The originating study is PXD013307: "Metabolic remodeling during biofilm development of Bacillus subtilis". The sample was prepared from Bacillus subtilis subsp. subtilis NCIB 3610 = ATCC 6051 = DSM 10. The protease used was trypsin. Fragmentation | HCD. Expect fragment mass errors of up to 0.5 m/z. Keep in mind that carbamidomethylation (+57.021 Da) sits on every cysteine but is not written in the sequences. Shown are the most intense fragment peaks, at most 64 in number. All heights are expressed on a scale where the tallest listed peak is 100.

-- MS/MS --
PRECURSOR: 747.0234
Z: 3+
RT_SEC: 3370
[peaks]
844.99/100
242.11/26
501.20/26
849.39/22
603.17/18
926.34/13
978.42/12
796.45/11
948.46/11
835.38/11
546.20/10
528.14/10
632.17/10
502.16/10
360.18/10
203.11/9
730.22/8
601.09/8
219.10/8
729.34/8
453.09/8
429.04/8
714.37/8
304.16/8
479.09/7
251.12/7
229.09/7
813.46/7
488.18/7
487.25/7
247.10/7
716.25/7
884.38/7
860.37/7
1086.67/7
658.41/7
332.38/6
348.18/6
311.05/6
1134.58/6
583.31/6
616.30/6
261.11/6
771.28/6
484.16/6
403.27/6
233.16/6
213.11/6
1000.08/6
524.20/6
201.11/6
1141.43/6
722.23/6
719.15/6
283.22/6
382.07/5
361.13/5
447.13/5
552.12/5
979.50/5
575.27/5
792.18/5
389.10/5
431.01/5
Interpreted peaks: 501.20 = y4, 632.17 = y5, 792.18 = y6, 849.39 = y7, 978.42 = y8, 1141.43 = y9, 403.27 = b4, 601.09 = b6, 714.37 = b7, 813.46 = b8, 213.11 = b2-H2O, 583.31 = b6-H2O, 203.11 = a2, 979.50 = y8 isotope
Likeliest peptide: MVDGVVLVVDAYEGCMPQTR 99%
Modifications: only the fixed ones
Calculated monoisotopic mass: 2238.0483 Da
Error: +0.0 ppm
Share of listed intensity explained: 22%
Cleavages seen: 10 of 19
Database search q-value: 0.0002
Protein match: Large ribosomal subunit assembly factor BipA (bipA, O07631)
Protein positions: 93-112
Organism: Bacillus subtilis
Observed mass: 2238.048 Da
Residues the ladder does not order: M1-G4, V9-A11, P17-R20